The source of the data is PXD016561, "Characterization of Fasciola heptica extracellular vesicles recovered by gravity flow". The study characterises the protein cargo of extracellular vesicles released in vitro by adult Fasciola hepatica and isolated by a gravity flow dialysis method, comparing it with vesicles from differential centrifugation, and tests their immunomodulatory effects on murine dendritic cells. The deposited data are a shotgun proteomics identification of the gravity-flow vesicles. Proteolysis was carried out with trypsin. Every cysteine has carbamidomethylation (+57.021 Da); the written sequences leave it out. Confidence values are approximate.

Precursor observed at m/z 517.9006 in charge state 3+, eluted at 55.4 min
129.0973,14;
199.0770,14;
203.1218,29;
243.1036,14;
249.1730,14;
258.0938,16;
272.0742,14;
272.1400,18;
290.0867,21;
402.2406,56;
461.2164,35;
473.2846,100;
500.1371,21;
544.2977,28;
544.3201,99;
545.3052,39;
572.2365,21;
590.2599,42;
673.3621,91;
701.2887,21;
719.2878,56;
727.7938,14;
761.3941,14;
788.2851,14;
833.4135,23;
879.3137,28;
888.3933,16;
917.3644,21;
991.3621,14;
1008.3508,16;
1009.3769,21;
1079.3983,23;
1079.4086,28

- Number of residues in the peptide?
  Residues: 13.

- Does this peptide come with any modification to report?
  No, there is none to report.

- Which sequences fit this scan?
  {"QNFAEECEAAINR": "high"}

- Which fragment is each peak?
  y2-NH3: 272.1400
y3: 402.2406
b4: 461.2164
y4: 473.2846
y5: 544.3201
b5-H2O: 572.2365
b5: 590.2599
y6: 673.3621
b6-H2O: 701.2887
b6: 719.2878
b7: 879.3137
b8-NH3: 991.3621
b9: 1079.4086

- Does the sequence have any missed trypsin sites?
  Missed sites: 0.